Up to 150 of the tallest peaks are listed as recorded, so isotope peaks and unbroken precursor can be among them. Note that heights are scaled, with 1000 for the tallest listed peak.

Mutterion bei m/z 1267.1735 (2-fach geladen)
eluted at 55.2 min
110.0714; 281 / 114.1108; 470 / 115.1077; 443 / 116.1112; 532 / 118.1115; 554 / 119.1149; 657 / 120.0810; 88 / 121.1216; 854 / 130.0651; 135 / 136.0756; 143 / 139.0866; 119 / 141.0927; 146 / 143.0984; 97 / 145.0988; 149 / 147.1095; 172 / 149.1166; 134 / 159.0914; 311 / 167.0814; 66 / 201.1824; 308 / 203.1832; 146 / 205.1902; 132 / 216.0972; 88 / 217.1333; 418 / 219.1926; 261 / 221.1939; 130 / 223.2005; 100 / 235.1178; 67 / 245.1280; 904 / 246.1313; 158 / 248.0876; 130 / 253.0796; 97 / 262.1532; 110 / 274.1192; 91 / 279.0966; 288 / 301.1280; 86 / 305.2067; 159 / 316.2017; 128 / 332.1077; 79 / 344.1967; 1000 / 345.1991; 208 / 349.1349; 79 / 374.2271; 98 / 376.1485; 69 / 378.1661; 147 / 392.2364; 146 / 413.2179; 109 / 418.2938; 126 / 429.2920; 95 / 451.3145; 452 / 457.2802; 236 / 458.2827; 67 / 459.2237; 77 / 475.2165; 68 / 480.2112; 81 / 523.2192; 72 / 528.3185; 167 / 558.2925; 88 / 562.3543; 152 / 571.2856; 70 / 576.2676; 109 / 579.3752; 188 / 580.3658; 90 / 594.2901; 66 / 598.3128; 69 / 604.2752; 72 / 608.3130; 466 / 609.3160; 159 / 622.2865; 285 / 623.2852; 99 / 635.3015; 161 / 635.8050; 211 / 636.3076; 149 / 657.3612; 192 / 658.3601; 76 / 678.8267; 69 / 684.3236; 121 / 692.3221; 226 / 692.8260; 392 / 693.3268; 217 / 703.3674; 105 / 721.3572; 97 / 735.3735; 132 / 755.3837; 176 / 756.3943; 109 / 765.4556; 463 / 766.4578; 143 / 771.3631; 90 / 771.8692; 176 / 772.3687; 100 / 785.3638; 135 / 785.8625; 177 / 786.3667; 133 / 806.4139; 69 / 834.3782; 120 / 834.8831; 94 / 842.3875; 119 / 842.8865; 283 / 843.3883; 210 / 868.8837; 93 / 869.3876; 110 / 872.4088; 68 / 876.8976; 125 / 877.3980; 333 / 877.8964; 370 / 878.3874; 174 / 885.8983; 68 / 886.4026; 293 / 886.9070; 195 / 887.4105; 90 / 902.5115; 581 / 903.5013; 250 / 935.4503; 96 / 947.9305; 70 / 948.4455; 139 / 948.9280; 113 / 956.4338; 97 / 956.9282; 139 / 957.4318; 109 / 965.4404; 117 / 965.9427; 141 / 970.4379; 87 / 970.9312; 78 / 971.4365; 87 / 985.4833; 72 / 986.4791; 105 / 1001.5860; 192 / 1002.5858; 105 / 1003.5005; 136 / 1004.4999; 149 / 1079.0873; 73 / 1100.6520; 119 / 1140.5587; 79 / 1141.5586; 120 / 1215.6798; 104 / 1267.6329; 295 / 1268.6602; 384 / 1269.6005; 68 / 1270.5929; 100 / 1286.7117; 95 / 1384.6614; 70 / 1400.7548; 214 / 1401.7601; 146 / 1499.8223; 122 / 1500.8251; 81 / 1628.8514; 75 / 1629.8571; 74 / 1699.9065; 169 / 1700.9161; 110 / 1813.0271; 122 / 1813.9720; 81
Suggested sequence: YDVPFVLAEVNADVVHWQK[iTRAQ8plex] (99%)
Formula: C112[13C]7H177N28[15N]O32
Monoisotopic mass: 2532.3320 Da
Error: +0.2 ppm
Bond coverage: 17 of 18
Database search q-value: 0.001
Measured neutral mass: 2532.332 Da
Order not fixed by the main ion series: Y1-D2
Identified fragments:
| m/z | ion |
|---|---|
| 451.31 | y1 +K[iTRAQ8plex] |
| 579.38 | y2 +Q |
| 765.46 | y3 +W |
| 902.51 | y4 +H |
| 1001.59 | y5 +V |
| 1100.65 | y6 +V |
| 1215.68 | y7 +D |
| 1286.71 | y8 +A |
| 1400.75 | y9 +N |
| 1499.82 | y10 +V |
| 1628.85 | y11 +E |
| 1699.91 | y12 +A |
| 279.10 | b2 +YD |
| 378.17 | b3 +V |
| 475.22 | b4 +P |
| 622.29 | b5 +F |
| 721.36 | b6 +V |
| 562.35 | y2-NH3 |
| 806.41 | y11-NH3++ |
| 604.28 | b5-H2O |
| 594.29 | a5 |
| 344.20 | int. VPF |
| 457.28 | int. PFVL |
| 459.22 | int. DVPF |
| 528.32 | int. PFVLA |
| 657.36 | int. PFVLAE |
| 110.07 | imm H |
| 136.08 | imm Y |
| 159.09 | imm W |
| 114.11 | reporter |
| 115.11 | reporter |
| 116.11 | reporter |
| 118.11 | reporter |
| 119.11 | reporter |
| 121.12 | reporter |
| 345.20 | int. VPF 13C |
| 458.28 | int. PFVL 13C |
| 623.29 | b5 13C |
| 658.36 | int. PFVLAE 13C |
| 766.46 | y3 13C |
| 1002.59 | y5 13C |
| 1401.76 | y9 13C |
| 1500.83 | y10 13C |
| 1629.86 | y11 13C |
| 1700.92 | y12 13C |

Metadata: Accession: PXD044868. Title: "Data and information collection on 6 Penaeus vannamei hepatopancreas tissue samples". Biological source: Penaeus vannamei. The sample: material: hepatopancreas; treatment: white spot syndrome virus infection; time: 12 h post infection. Digestion of the proteins employed trypsin. Analysis was carried out on Q Exactive HF.